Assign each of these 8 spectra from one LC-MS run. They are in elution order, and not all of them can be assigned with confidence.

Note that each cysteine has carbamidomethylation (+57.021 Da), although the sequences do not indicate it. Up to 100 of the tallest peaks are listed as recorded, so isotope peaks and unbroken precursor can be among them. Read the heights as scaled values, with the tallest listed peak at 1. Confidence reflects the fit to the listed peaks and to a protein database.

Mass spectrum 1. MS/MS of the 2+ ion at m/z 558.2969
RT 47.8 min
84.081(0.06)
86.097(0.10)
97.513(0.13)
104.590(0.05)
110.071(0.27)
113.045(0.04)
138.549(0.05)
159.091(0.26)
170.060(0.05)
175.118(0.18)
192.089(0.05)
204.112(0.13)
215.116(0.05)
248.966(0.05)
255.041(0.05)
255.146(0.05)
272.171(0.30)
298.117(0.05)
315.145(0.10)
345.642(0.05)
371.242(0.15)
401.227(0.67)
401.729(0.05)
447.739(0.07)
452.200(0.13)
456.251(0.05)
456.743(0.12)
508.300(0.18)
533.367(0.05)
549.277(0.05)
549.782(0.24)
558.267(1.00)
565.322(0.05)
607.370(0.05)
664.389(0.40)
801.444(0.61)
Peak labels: none
Putative IDs: no reliable match

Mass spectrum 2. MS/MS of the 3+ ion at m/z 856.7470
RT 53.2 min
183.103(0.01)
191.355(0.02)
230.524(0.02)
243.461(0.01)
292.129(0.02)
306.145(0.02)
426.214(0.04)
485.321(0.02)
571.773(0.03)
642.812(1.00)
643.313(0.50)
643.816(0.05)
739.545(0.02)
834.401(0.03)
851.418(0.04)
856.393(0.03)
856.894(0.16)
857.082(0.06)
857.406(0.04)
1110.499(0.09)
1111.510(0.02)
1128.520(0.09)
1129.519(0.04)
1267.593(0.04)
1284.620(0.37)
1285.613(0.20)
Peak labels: none
Putative IDs: no reliable match

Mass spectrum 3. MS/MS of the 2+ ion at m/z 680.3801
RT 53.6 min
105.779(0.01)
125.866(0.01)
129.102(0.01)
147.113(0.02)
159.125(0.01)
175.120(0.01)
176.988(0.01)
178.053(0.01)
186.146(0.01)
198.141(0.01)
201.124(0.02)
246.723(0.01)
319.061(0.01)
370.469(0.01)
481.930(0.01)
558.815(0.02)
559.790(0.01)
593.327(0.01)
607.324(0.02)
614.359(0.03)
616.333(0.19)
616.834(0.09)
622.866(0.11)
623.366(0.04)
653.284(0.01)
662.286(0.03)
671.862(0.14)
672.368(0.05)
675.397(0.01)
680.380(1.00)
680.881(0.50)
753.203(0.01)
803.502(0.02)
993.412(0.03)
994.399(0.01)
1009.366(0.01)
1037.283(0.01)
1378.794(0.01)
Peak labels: none
Putative IDs: unknown

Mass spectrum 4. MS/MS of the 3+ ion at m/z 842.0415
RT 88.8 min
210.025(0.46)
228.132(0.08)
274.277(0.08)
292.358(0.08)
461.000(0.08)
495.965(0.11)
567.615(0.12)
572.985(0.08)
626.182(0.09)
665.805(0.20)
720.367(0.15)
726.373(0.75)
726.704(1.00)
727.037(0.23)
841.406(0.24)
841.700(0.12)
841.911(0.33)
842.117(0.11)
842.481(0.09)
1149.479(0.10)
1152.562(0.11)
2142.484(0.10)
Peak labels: none
Putative IDs: unidentified

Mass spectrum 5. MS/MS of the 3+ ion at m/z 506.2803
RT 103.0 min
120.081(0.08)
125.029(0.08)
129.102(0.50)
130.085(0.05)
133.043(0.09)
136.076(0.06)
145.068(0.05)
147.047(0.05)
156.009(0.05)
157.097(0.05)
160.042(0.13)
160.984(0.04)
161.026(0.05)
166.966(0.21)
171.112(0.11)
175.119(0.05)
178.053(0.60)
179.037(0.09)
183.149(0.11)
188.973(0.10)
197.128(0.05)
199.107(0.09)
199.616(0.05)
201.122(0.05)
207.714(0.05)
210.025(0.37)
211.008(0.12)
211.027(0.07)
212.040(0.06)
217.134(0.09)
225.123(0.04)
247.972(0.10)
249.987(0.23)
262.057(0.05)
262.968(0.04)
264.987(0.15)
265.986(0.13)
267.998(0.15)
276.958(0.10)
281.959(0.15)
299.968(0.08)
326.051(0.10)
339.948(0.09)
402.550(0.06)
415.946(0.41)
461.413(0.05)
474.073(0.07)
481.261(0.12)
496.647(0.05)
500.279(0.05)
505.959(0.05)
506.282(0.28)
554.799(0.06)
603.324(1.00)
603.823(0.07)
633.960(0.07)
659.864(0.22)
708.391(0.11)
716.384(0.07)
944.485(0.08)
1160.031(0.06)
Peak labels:
ion	m/z
y1	175.12
y8++	481.26
y9++	554.80
y10++	603.32
y10+++	402.55
y11++	659.86
y12++	708.39
b2	199.11
y8-NH3	944.49
a2	171.11
prec-H2O+++	500.28
prec+++	506.28
F immonium	120.08
Y immonium	136.08
y10++ iso1	603.82
Putative IDs:
- TPLPFPAREIYGR: 0.95
Mass error: -0.5 ppm | Matched intensity: 31% | Cleavages seen: 6 of 12

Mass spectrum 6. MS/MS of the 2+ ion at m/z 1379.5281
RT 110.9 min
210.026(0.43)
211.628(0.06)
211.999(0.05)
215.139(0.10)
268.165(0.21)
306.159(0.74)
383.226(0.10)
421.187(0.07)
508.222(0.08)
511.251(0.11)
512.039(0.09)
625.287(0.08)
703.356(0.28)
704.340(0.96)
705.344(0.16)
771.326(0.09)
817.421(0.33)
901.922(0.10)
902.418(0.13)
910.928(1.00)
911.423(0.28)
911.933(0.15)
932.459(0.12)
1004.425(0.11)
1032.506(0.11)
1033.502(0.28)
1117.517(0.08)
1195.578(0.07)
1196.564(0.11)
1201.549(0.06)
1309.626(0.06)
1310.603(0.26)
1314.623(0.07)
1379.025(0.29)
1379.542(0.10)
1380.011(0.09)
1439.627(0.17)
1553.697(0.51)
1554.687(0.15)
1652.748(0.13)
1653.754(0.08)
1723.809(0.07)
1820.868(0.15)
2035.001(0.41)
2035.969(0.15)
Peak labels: none
Putative IDs: none found

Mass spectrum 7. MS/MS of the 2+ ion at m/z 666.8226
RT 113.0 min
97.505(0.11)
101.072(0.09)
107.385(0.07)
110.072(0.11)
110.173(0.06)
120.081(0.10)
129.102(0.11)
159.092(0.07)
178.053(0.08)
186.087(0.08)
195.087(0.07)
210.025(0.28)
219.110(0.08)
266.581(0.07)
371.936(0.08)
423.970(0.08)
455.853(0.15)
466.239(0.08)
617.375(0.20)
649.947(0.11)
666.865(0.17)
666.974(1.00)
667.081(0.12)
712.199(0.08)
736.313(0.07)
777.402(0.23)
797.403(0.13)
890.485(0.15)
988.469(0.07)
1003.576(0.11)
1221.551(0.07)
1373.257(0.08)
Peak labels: none
Putative IDs: no reliable match

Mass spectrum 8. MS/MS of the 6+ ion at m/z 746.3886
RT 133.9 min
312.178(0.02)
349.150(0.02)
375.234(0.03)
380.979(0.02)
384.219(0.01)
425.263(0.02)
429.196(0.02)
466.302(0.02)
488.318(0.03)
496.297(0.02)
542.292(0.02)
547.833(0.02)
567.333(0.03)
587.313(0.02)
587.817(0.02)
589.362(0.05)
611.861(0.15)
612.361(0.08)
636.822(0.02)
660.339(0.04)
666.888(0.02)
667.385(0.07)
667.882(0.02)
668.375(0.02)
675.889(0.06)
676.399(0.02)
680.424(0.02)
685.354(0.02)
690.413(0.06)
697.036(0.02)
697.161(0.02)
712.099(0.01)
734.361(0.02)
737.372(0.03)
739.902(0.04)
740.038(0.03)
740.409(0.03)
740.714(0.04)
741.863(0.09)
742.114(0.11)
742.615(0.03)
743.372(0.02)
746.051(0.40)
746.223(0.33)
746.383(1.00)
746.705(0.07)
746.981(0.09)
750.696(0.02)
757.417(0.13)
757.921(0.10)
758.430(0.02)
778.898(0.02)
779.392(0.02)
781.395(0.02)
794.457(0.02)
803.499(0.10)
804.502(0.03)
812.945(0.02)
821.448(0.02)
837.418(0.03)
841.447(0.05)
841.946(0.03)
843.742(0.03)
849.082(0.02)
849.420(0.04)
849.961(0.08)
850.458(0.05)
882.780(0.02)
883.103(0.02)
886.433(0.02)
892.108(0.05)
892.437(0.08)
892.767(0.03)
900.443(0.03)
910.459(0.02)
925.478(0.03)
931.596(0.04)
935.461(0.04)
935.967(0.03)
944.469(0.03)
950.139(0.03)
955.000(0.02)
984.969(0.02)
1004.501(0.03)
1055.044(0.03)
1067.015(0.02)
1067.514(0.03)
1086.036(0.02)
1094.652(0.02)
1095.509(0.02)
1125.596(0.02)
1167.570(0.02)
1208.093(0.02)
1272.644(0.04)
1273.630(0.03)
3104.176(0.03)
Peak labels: none
Putative IDs: none found

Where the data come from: Species in the dataset: Leishmania tarentolae and Trypanosoma cruzi cruzi. Peptides were produced with trypsin as the protease. Run on Q Exactive.